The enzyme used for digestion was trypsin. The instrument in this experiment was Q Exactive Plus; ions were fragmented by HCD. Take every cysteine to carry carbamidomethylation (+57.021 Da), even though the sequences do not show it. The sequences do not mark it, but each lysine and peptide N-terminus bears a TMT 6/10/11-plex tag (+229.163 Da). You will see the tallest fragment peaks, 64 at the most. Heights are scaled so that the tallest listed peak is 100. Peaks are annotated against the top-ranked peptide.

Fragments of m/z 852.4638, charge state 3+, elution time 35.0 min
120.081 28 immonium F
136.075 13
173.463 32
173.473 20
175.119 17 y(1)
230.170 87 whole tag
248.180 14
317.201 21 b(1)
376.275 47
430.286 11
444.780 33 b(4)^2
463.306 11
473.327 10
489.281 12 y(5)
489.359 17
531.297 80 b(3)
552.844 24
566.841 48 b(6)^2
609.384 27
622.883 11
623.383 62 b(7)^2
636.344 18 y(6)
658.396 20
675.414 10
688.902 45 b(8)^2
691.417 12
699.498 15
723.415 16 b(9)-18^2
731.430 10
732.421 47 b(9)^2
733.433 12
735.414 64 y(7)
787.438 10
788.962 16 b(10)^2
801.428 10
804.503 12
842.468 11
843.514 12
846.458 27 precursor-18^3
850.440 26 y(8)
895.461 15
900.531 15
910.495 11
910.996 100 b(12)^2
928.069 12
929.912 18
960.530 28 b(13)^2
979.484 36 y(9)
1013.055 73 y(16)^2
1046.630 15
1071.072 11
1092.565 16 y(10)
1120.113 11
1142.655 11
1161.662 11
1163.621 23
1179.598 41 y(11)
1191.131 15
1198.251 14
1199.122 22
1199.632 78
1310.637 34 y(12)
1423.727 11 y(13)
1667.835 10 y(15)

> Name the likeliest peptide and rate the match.
  SVDKPFLMSIEDVFSIGGR	99%

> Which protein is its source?
Elongation factor Tu (CTHT_0065730, G0SGB5, Chaetomium thermophilum), residues 250 to 268.